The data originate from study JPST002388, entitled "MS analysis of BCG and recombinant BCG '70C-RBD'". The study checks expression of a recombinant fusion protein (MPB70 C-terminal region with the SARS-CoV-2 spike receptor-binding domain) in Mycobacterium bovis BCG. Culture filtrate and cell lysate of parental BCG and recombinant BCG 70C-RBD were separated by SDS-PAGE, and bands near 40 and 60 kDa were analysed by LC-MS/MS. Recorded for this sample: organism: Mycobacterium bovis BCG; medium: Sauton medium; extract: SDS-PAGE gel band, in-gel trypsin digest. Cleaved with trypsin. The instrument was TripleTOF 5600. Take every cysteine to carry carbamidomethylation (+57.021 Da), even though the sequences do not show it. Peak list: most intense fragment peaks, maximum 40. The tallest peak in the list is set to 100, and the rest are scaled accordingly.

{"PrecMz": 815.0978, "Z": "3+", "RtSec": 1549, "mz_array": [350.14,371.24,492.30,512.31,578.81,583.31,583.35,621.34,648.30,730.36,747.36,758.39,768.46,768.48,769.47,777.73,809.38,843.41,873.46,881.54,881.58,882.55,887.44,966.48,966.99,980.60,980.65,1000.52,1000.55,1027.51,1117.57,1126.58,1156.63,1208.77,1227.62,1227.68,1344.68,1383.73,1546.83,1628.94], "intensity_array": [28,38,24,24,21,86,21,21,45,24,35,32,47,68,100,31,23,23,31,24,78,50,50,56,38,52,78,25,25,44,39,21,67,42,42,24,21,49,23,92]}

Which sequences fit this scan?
{"LPSTLWAQYGVAGVLEHEAFVR": 0.99}

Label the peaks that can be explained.
492.30: y4; 512.31: b5; 578.81: y10++; 621.34: y5; 758.39: y6; 873.46: y16++; 887.44: y7; 966.48: y17++; 966.99: y17++ isotope; 1000.52: y8; 1117.57: b10; 1126.58: b21-NH3++; 1156.63: y10; 1227.62: y11; 1344.68: b13; 1383.73: y13; 1546.83: y14

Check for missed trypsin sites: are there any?
No.